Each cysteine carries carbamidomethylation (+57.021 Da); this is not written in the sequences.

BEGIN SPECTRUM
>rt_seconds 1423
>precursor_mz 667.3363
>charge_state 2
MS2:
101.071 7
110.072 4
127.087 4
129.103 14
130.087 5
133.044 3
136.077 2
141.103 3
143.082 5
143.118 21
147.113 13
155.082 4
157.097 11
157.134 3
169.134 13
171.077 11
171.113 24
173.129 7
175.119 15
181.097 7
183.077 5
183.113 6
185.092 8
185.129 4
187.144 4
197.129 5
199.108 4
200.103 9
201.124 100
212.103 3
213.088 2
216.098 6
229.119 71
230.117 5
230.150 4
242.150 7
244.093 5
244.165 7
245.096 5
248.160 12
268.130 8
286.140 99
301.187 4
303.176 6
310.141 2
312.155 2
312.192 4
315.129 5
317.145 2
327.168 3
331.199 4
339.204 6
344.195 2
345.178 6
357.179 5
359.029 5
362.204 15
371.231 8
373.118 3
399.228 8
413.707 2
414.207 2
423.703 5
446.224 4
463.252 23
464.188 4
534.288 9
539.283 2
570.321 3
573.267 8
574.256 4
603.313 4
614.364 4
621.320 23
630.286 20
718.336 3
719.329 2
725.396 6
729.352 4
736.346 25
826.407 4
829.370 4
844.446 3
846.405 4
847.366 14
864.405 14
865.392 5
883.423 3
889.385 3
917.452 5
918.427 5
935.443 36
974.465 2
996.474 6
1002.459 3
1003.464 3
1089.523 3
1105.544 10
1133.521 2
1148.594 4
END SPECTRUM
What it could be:
1. DLGLAQDSATNTK | 0.99
PTMs: none | Monoisotopic mass: 1332.6521 Da | Share of listed intensity explained: 66% | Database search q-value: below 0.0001 | Protein's organism: Felis catus | Observed mass: 1332.658 Da | Residues whose order the peaks leave open: D1-L2
Fragment matches:
- a2, 201.124
- b3, 286.140
- b2, 229.119
- y9, 935.443
- y7, 736.346
- int LG, 171.113
- y4, 463.252
- y6, 621.320
- int LG-CO, 143.118
- y3, 362.204
- y8, 864.405
- y1-H2O, 129.103
- y1, 147.113
- y2, 248.160
- y11, 1105.544
- y5, 534.288
- int AQ, 200.103
- a4, 371.231
- b3-H2O, 268.130
- b4, 399.228
- int GLA, 242.150
- immonium Q, 101.071
- y3-NH3, 345.178
- int TN, 216.098
- y1-NH3, 130.087
- y8-H2O^2, 423.703
- int AQD, 315.129
- int QD, 244.093
- int LA, 185.129
- y2-H2O, 230.150
- y6-H2O, 603.313
- y4-NH3, 446.224
- y7-H2O, 718.336
- int LA-CO, 157.134
- int TNT, 317.145
- y3-H2O, 344.195

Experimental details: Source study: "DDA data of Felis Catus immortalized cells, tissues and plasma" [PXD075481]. The sample was taken from Felis catus. The digest was prepared with trypsin. Mass spectrometer Q Exactive HF, fragmentation HCD.